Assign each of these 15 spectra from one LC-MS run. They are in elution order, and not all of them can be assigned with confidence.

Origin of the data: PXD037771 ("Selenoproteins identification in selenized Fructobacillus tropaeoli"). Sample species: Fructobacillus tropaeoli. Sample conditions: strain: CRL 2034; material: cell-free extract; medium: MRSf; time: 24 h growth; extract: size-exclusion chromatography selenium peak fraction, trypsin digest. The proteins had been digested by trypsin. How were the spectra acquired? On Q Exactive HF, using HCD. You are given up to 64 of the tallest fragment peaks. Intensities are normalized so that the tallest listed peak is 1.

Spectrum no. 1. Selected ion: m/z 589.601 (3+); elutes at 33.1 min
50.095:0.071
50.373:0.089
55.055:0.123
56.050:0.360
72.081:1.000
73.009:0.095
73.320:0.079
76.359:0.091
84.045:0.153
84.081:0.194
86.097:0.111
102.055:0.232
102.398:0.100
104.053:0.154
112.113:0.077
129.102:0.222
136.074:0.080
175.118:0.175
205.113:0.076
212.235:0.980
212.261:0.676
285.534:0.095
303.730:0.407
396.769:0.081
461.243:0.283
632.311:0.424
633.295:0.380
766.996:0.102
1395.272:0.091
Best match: unidentified
Measured neutral mass: 1765.781 Da

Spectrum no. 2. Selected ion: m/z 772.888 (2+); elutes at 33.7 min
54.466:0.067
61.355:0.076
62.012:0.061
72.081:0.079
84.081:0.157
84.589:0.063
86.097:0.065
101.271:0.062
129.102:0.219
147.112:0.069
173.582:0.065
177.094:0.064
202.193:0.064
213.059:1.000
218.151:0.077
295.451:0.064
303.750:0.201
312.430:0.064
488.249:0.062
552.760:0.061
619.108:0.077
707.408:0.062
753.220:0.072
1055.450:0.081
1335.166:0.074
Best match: none found
Measured neutral mass: 1543.761 Da

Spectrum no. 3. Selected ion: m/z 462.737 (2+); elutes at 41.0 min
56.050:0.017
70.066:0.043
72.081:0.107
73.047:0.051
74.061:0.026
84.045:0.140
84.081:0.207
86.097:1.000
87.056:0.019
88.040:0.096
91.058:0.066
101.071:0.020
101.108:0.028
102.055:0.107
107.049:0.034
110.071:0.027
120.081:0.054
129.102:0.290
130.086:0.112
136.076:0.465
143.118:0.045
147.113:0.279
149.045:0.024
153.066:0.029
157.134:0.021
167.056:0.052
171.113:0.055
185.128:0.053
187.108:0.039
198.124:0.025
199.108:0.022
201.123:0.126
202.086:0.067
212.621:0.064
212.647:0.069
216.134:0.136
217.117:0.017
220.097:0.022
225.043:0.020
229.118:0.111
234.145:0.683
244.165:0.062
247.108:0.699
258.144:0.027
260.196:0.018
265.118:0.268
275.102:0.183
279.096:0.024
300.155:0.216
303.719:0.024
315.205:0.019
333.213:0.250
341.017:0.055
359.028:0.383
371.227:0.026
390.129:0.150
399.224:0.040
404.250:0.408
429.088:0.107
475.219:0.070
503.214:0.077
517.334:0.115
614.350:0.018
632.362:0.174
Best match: EYDLAVSK
Probability: 98%
Modified residues: none | Measured neutral mass: 923.459 Da | Residues the ladder does not order: E1-Y2
Annotation:
56.050:0.017 = ?
70.066:0.043 = ?
72.081:0.107 = V immonium
73.047:0.051 = ?
74.061:0.026 = ?
84.045:0.140 = E-H2O immonium
84.081:0.207 = K-NH3 immonium
86.097:1.000 = L/I immonium
87.056:0.019 = ?
88.040:0.096 = D immonium
91.058:0.066 = ?
101.071:0.020 = ?
101.108:0.028 = K immonium
102.055:0.107 = a1
107.049:0.034 = ?
110.071:0.027 = ?
120.081:0.054 = ?
129.102:0.290 = y1-H2O
130.086:0.112 = y1-NH3
136.076:0.465 = Y immonium
143.118:0.045 = internal AV-CO
147.113:0.279 = y1
149.045:0.024 = ?
153.066:0.029 = ?
157.134:0.021 = internal LA-CO
167.056:0.052 = ?
171.113:0.055 = internal AV
185.128:0.053 = internal LA
187.108:0.039 = internal VS
198.124:0.025 = ?
199.108:0.022 = ?
201.123:0.126 = internal DL-CO
202.086:0.067 = ?
212.621:0.064 = ?
212.647:0.069 = ?
216.134:0.136 = y2-H2O
217.117:0.017 = y2-NH3
220.097:0.022 = ?
225.043:0.020 = ?
229.118:0.111 = internal DL
234.145:0.683 = y2
244.165:0.062 = ?
247.108:0.699 = ?
258.144:0.027 = internal AVS
260.196:0.018 = ?
265.118:0.268 = a2
275.102:0.183 = b2-H2O
279.096:0.024 = internal YD
300.155:0.216 = internal DLA
303.719:0.024 = ?
315.205:0.019 = y3-H2O
333.213:0.250 = y3
341.017:0.055 = ?
359.028:0.383 = ?
371.227:0.026 = internal LAVS
390.129:0.150 = b3-H2O
399.224:0.040 = internal DLAV
404.250:0.408 = y4
429.088:0.107 = ?
475.219:0.070 = ?
503.214:0.077 = b4-H2O
517.334:0.115 = y5
614.350:0.018 = y6-H2O
632.362:0.174 = y6

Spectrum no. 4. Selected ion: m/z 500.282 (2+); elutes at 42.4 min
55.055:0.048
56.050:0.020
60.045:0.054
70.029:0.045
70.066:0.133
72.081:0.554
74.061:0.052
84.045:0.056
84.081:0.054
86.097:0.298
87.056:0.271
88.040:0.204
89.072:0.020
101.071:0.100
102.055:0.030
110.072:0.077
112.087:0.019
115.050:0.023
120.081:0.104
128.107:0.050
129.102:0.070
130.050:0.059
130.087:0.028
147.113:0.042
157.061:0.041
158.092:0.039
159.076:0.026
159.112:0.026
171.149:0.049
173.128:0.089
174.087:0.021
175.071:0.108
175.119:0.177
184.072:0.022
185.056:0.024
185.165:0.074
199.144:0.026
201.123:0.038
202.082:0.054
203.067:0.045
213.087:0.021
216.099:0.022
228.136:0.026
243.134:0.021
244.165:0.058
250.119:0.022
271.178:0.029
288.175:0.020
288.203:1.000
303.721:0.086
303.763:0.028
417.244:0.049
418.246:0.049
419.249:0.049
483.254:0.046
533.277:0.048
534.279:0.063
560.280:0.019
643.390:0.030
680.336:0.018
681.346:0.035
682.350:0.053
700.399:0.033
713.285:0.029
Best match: no confident match
Measured neutral mass: 998.549 Da

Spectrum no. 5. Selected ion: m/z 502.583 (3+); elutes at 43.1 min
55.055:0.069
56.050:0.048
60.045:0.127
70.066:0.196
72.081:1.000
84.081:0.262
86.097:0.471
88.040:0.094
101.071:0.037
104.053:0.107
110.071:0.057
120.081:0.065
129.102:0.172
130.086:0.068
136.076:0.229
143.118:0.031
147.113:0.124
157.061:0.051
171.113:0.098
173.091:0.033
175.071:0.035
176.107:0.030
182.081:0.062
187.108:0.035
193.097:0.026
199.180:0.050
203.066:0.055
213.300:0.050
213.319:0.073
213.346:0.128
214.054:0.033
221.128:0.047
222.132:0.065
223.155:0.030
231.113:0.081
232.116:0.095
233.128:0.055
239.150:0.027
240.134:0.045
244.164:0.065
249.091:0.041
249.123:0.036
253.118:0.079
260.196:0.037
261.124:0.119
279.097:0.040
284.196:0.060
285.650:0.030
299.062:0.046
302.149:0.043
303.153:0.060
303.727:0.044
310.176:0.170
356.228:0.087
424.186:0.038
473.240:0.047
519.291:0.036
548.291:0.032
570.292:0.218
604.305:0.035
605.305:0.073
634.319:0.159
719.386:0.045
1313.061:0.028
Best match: no peptide assigned
Measured neutral mass: 1504.727 Da

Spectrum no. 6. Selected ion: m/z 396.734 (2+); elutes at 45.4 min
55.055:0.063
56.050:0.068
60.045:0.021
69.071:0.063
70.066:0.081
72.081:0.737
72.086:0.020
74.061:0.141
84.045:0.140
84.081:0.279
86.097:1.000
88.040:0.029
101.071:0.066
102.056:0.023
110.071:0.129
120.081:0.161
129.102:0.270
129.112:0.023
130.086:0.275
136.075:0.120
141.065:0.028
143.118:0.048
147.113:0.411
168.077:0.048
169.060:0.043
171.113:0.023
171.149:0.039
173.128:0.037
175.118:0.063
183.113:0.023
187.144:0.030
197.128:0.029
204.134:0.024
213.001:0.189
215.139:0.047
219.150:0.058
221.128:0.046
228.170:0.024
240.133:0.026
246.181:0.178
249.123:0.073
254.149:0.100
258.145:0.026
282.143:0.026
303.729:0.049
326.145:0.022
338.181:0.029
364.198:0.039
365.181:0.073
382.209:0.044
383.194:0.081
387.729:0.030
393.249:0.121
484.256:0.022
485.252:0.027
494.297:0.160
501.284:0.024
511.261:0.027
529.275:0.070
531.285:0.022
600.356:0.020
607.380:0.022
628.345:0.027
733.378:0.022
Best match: QGITFVK
Probability: 95%
Modified residues: none | Measured neutral mass: 791.453 Da | Residues the ladder does not order: Q1-G2
Annotation:
55.055:0.063 = ?
56.050:0.068 = ?
60.045:0.021 = ?
69.071:0.063 = ?
70.066:0.081 = ?
72.081:0.737 = V immonium
72.086:0.020 = ?
74.061:0.141 = T immonium
84.045:0.140 = Q-NH3 immonium
84.081:0.279 = K-NH3 immonium
86.097:1.000 = L/I immonium
88.040:0.029 = ?
101.071:0.066 = a1
102.056:0.023 = ?
110.071:0.129 = ?
120.081:0.161 = F immonium
129.102:0.270 = y1-H2O
129.112:0.023 = ?
130.086:0.275 = y1-NH3
136.075:0.120 = ?
141.065:0.028 = ?
143.118:0.048 = internal GI-CO
147.113:0.411 = y1
168.077:0.048 = b2-H2O
169.060:0.043 = b2-NH3
171.113:0.023 = internal GI
171.149:0.039 = ?
173.128:0.037 = ?
175.118:0.063 = ?
183.113:0.023 = ?
187.144:0.030 = internal IT-CO
197.128:0.029 = internal IT-H2O
204.134:0.024 = ?
213.001:0.189 = ?
215.139:0.047 = internal IT
219.150:0.058 = ?
221.128:0.046 = internal TF-CO
228.170:0.024 = y2-H2O
240.133:0.026 = ?
246.181:0.178 = y2
249.123:0.073 = internal TF
254.149:0.100 = ?
258.145:0.026 = ?
282.143:0.026 = b3-NH3
303.729:0.049 = ?
326.145:0.022 = ?
338.181:0.029 = ?
364.198:0.039 = ?
365.181:0.073 = ?
382.209:0.044 = b4-H2O
383.194:0.081 = b4-NH3
387.729:0.030 = precursor-H2O²⁺
393.249:0.121 = y3
484.256:0.022 = ?
485.252:0.027 = ?
494.297:0.160 = y4
501.284:0.024 = ?
511.261:0.027 = ?
529.275:0.070 = b5-H2O
531.285:0.022 = ?
600.356:0.020 = ?
607.380:0.022 = y5
628.345:0.027 = b6-H2O
733.378:0.022 = ?

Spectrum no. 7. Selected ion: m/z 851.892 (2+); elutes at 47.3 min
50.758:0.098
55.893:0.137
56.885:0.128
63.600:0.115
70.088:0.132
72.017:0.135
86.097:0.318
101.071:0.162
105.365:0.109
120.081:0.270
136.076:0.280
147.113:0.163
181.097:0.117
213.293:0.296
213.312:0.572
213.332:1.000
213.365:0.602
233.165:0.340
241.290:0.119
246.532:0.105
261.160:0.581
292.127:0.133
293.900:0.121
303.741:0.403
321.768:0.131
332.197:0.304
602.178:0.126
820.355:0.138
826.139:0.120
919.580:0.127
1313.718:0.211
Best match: LFAYQGQDTSAMNEK
Probability: 40%
Measured neutral mass: 1701.769 Da
Annotation:
50.758:0.098 = ?
55.893:0.137 = ?
56.885:0.128 = ?
63.600:0.115 = ?
70.088:0.132 = ?
72.017:0.135 = ?
86.097:0.318 = L/I immonium
101.071:0.162 = Q immonium
105.365:0.109 = ?
120.081:0.270 = F immonium
136.076:0.280 = Y immonium
147.113:0.163 = y1
181.097:0.117 = ?
213.293:0.296 = ?
213.312:0.572 = ?
213.332:1.000 = ?
213.365:0.602 = ?
233.165:0.340 = a2
241.290:0.119 = ?
246.532:0.105 = ?
261.160:0.581 = b2
292.127:0.133 = ?
293.900:0.121 = ?
303.741:0.403 = ?
321.768:0.131 = ?
332.197:0.304 = b3
602.178:0.126 = ?
820.355:0.138 = ?
826.139:0.120 = ?
919.580:0.127 = ?
1313.718:0.211 = ?

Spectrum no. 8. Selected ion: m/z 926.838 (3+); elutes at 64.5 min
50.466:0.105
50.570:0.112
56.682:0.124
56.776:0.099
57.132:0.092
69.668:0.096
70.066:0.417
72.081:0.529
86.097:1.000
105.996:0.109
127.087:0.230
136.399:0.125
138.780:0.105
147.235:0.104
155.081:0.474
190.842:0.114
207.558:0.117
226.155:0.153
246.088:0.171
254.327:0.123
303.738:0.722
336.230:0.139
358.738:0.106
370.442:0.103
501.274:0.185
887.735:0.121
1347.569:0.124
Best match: no peptide assigned
Measured neutral mass: 2777.492 Da

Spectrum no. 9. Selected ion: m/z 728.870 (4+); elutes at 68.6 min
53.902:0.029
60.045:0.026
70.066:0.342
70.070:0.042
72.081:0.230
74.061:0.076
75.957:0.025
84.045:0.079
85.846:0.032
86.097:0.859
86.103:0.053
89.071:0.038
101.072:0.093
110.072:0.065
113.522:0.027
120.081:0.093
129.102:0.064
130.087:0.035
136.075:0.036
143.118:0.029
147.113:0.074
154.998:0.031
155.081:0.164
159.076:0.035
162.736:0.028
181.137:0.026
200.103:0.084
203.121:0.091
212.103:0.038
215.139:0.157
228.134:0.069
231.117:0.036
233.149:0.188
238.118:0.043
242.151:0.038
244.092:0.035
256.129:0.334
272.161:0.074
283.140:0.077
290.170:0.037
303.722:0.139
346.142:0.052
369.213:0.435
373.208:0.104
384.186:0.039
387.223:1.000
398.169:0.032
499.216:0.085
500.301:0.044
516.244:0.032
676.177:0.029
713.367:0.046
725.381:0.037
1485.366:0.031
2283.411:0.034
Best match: none found
Measured neutral mass: 2911.451 Da

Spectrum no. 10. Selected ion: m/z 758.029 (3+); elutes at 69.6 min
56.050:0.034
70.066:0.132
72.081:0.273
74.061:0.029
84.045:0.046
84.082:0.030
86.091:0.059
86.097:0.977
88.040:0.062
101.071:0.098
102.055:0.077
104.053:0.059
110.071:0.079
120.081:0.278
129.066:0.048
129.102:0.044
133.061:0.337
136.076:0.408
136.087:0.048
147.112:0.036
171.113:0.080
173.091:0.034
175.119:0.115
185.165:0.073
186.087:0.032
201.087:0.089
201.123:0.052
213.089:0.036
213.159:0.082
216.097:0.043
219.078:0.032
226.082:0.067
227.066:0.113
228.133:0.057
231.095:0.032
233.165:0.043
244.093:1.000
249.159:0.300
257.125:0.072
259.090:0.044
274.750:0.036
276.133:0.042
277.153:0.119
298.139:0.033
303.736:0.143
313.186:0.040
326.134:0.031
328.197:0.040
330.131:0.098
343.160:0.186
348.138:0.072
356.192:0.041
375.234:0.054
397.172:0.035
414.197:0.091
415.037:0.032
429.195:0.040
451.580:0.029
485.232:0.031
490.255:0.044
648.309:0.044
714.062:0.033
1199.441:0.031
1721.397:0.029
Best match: DQVAEEVGAGAVVFHDLMNDR
Probability: 65%
Measured neutral mass: 2271.065 Da
Annotation:
56.050:0.034 = ?
70.066:0.132 = ?
72.081:0.273 = V immonium
74.061:0.029 = ?
84.045:0.046 = E-H2O immonium
84.082:0.030 = ?
86.091:0.059 = ?
86.097:0.977 = L/I immonium
88.040:0.062 = a1
101.071:0.098 = Q immonium
102.055:0.077 = E immonium
104.053:0.059 = M immonium
110.071:0.079 = H immonium
120.081:0.278 = F immonium
129.066:0.048 = internal GA
129.102:0.044 = ?
133.061:0.337 = ?
136.076:0.408 = ?
136.087:0.048 = ?
147.112:0.036 = ?
171.113:0.080 = internal VA
173.091:0.034 = internal AE-CO
175.119:0.115 = y1
185.165:0.073 = ?
186.087:0.032 = internal GAG
201.087:0.089 = internal AE
201.123:0.052 = ?
213.089:0.036 = ?
213.159:0.082 = ?
216.097:0.043 = a2
219.078:0.032 = ?
226.082:0.067 = b2-H2O
227.066:0.113 = b2-NH3
228.133:0.057 = internal QV
231.095:0.032 = internal EE-CO
233.165:0.043 = ?
244.093:1.000 = b2
249.159:0.300 = ?
257.125:0.072 = internal GAGA
259.090:0.044 = internal EE
274.750:0.036 = ?
276.133:0.042 = ?
277.153:0.119 = ?
298.139:0.033 = ?
303.736:0.143 = ?
313.186:0.040 = ?
326.134:0.031 = b3-NH3
328.197:0.040 = ?
330.131:0.098 = internal AEE
343.160:0.186 = b3
348.138:0.072 = ?
356.192:0.041 = ?
375.234:0.054 = ?
397.172:0.035 = b4-NH3
414.197:0.091 = b4
415.037:0.032 = ?
429.195:0.040 = internal VAEE
451.580:0.029 = ?
485.232:0.031 = ?
490.255:0.044 = ?
648.309:0.044 = y5
714.062:0.033 = ?
1199.441:0.031 = ?
1721.397:0.029 = ?

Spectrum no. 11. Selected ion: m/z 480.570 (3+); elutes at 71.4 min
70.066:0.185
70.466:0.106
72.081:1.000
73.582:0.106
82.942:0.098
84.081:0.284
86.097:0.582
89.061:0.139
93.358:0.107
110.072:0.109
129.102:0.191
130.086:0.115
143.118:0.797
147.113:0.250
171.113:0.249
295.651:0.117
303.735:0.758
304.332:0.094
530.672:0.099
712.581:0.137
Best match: none found
Measured neutral mass: 1438.688 Da

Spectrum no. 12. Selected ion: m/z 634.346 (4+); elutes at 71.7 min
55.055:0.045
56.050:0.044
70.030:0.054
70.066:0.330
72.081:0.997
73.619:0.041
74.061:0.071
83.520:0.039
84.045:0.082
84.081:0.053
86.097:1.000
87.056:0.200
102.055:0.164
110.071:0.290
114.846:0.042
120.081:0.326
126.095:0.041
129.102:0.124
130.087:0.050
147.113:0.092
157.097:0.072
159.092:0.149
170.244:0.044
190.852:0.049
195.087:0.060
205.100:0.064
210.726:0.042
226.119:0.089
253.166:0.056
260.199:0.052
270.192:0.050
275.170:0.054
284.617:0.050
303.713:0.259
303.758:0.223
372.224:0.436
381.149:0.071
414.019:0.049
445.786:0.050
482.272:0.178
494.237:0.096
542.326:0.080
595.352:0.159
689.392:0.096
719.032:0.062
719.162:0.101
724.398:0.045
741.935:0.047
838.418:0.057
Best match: unidentified
Measured neutral mass: 2533.355 Da
A peptide near this m/z would explain some peaks: HGADIVTDSLVNHGVDLVFGIPGAK, 4+, precursor 633.59. Ions: y1 at 147.11 | b2 at 195.09 | y3 at 275.17 | y4 at 372.22 | b4 at 381.15 | b5 at 494.24 | y6 at 542.33

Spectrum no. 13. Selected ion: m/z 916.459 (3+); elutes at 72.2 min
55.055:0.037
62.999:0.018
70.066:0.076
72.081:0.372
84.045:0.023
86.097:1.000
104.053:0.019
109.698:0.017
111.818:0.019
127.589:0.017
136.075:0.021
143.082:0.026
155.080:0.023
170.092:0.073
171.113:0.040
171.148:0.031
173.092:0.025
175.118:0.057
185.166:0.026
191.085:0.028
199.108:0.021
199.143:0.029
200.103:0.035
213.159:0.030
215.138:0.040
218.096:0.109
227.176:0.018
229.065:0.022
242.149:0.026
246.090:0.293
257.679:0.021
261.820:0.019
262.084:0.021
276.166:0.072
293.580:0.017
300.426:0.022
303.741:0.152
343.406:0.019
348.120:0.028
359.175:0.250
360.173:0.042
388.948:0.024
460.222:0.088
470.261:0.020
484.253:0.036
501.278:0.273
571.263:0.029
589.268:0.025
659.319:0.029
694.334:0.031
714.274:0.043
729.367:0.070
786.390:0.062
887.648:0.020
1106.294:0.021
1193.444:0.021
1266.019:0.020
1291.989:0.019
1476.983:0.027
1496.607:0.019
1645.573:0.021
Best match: no peptide assigned
Measured neutral mass: 2746.355 Da

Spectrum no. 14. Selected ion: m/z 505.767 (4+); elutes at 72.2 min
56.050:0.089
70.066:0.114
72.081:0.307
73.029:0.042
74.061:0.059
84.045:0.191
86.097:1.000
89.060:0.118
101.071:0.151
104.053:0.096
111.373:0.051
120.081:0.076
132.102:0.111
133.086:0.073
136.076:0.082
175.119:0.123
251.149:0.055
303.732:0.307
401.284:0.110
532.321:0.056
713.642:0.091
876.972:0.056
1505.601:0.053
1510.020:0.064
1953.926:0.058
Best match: LHLGHAWDTTLQDMLIR
Probability: 85%
Modified residues: none | Measured neutral mass: 2019.039 Da | Residues the ladder does not order: L1-H2, L3-D13
Annotation:
56.050:0.089 = ?
70.066:0.114 = ?
72.081:0.307 = ?
73.029:0.042 = ?
74.061:0.059 = T immonium
84.045:0.191 = Q-NH3 immonium
86.097:1.000 = L/I immonium
89.060:0.118 = ?
101.071:0.151 = Q immonium
104.053:0.096 = M immonium
111.373:0.051 = ?
120.081:0.076 = ?
132.102:0.111 = ?
133.086:0.073 = ?
136.076:0.082 = ?
175.119:0.123 = y1
251.149:0.055 = b2
303.732:0.307 = ?
401.284:0.110 = y3
532.321:0.056 = y4
713.642:0.091 = ?
876.972:0.056 = ?
1505.601:0.053 = ?
1510.020:0.064 = ?
1953.926:0.058 = ?

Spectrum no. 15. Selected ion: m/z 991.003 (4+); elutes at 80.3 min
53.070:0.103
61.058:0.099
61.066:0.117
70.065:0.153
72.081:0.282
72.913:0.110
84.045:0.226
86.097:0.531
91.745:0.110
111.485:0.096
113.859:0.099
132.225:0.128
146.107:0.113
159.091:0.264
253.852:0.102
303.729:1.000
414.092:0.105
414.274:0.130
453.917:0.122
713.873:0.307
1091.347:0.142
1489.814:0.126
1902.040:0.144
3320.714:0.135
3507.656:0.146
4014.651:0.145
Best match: no peptide assigned
Measured neutral mass: 3959.983 Da